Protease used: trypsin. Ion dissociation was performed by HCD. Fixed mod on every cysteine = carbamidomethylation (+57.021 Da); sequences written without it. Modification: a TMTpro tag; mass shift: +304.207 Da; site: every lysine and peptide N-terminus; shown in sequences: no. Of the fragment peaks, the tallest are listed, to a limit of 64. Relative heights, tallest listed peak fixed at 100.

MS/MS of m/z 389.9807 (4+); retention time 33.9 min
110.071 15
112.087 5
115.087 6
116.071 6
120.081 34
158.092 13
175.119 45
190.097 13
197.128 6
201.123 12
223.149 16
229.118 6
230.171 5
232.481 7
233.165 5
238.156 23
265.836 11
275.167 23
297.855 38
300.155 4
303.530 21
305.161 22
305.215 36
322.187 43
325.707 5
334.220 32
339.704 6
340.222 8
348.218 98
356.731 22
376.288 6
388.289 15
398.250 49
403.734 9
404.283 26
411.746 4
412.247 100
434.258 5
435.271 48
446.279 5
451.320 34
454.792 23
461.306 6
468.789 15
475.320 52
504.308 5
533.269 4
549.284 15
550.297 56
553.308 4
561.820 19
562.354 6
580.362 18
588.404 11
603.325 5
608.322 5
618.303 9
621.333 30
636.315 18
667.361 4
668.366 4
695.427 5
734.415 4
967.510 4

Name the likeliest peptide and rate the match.
RPHQIADLFR, confident

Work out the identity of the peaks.
110.07 → imm. H
112.09 → imm. R-NH3
120.08 → imm. F
158.09 → y1-NH3
175.12 → y1
201.12 → internal DL-CO
229.12 → internal DL
232.48 → b3 3+
275.17 → b4 3+
300.16 → internal IAD
305.16 → y2-NH3
305.22 → intact tag
322.19 → y2
339.70 → b3-NH3 2+
348.22 → b3 2+
403.73 → b4-NH3 2+
412.25 → b4 2+
435.27 → y3
468.79 → b5 2+
504.31 → b6 2+
533.27 → y4-NH3
550.30 → y4
553.31 → b7-NH3 2+
561.82 → b7 2+
603.33 → y5-H2O
621.33 → y5
695.43 → b3
734.42 → y6

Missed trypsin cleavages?
The peptide contains none.

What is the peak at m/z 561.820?
Identity of m/z 561.820: b7 2+ - the first 7 residues (RPHQIAD), charge 2+.

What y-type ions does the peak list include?
y1, y2, y3, y4, y5 and y6.

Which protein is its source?
Mitochondrial amidoxime-reducing component 1 (MTARC1, Q5VT66), residues 191 to 200.